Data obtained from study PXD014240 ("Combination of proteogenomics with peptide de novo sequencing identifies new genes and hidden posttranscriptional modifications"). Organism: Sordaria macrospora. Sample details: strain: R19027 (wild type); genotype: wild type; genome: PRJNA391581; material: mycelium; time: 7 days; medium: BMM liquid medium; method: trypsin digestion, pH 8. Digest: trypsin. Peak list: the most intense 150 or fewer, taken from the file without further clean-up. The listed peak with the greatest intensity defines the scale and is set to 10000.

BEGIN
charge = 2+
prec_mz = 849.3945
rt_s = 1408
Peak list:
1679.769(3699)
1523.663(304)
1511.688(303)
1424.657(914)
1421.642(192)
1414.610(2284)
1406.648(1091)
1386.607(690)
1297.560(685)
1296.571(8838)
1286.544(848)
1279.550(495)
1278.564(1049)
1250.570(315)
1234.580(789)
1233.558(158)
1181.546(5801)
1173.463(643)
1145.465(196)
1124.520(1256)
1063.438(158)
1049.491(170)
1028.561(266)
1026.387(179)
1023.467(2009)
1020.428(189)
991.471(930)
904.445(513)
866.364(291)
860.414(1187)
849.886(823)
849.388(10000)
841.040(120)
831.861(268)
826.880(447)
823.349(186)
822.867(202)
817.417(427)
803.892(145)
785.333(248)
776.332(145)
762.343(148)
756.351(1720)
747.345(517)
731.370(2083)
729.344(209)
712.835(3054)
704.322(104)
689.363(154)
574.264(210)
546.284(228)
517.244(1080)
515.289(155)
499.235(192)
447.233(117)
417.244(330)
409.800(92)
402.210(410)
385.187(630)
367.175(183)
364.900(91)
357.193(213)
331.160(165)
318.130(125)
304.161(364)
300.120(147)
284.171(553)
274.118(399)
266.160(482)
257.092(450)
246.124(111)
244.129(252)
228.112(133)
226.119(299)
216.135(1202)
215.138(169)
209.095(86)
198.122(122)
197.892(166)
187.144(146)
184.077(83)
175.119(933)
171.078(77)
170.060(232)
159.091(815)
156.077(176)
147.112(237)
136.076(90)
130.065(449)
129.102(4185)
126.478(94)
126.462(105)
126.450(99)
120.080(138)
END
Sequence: WSKN(deam)GTYEGQELER
How sure: 0.99
Modified residues: deamidation on N4 | Formula: C73H108N20O27 | Calculated monoisotopic mass: 1696.7693 Da | Bonds covered: 12 of 13 | Stretches of unproven order: G9-Q10
Peak identities:
136.076 → Y immonium
159.091 → W immonium
175.119 → y1
198.122 → SK-H2O internal
216.135 → SK internal
244.129 → KN(deam) internal
246.124 → a2
274.118 → b2
304.161 → y2
331.160 → SKN(deam) internal
385.187 → b3-NH3
402.210 → b3
417.244 → y3
499.235 → b4-H2O
517.244 → b4
546.284 → y4
574.264 → b5
704.322 → y12-NH3 2+
712.835 → y12 2+
731.370 → y6
747.345 → y13-H2O 2+
756.351 → y13 2+
762.343 → b13 2+
849.388 → parent 2+
849.886 → parent 2+ M+1
860.414 → y7
1023.467 → y8
1124.520 → y9
1181.546 → y10
1278.564 → y11-H2O
1279.550 → y11-NH3
1296.571 → y11
1406.648 → y12-H2O
1424.657 → y12
1511.688 → y13
1523.663 → b13